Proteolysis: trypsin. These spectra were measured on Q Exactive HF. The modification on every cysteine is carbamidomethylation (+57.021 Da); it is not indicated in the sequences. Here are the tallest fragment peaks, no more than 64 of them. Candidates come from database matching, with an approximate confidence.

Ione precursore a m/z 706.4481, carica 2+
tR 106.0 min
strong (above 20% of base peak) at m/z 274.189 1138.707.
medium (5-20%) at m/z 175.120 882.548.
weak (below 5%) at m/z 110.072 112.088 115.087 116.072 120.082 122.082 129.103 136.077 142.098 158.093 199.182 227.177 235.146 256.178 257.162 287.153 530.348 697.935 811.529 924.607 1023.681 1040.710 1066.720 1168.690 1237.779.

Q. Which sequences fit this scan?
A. LLFRPIALVDVR
How sure: firm, 99%

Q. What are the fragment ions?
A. 175.120 (y1 +R) | 274.189 (y2 +V) | 882.548 (y8) | 227.177 (b2 +LL) | 530.348 (b4 +FR) | 811.529 (b7 +PIA) | 924.607 (b8 +L) | 1023.681 (b9 +V) | 1138.707 (b10 +D) | 1237.779 (b11 +V) | 158.093 (y1-NH3) | 256.178 (y2-H2O) | 257.162 (y2-NH3) | 1168.690 (y10-NH3) | 199.182 (a2) | 697.935 (p-NH3++) | 112.088 (immonium R-NH3) | 120.082 (immonium F)